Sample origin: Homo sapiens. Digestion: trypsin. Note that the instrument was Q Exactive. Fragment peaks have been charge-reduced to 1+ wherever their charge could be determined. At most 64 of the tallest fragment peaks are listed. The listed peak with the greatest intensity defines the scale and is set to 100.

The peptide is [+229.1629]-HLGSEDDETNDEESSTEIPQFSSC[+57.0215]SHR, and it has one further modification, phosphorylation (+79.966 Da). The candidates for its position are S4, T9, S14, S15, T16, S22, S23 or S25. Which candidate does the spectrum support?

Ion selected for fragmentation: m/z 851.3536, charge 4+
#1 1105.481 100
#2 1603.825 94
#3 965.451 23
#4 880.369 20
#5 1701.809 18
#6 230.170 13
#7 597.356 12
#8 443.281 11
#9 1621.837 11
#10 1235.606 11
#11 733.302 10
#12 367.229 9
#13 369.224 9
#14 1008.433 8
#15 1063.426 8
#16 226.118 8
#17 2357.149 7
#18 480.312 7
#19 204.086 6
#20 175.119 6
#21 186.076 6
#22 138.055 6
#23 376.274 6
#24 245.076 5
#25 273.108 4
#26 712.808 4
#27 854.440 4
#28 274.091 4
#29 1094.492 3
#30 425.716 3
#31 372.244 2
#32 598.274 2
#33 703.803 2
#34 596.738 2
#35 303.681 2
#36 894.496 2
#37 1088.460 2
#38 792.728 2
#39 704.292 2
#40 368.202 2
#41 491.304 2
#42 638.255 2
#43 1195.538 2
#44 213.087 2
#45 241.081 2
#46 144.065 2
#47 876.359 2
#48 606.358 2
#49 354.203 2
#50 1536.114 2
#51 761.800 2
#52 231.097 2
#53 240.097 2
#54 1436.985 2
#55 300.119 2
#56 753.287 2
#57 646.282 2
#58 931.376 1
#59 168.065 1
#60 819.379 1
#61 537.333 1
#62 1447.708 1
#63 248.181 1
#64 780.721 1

b8++ at 596.738 and b7+ at 1063.426: consistent with S4, not with T9. Agreement with b8++ at 596.738, b11++ at 761.800 and b7+ at 1063.426 is found for S4 but not for S14. S4 fits b8++ at 596.738, b11++ at 761.800 and b7+ at 1063.426; the alternative, S15, fails to. Site = S4; peptide = [+229.1629]-HLGS[+79.9663]EDDETNDEESSTEIPQFSSC[+57.0215]SHR.

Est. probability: 99%
Peak identities: y1+ at 175.12, internal ET-H2O at 213.09, internal PQ at 226.12, tag ion at 230.17, internal ET at 231.10, internal ED at 245.08, b4-H3PO4++ at 303.68, b1+ at 367.23, b5-H3PO4++ at 368.20, b6-H3PO4++ at 425.72, b2+ at 480.31, b3+ at 537.33, b8++ at 596.74, b9-H3PO4++ at 598.27, b4-H3PO4+ at 606.36, b9-H2O++ at 638.26, b11-H3PO4++ at 712.81, y6+ at 733.30, b11-NH3++ at 753.29, b11++ at 761.80, y7+ at 880.37, b7-H3PO4+ at 965.45, y8+ at 1008.43, b7+ at 1063.43, y9-NH3+ at 1088.46, b8-H3PO4+ at 1094.49, y9+ at 1105.48, b9-H3PO4+ at 1195.54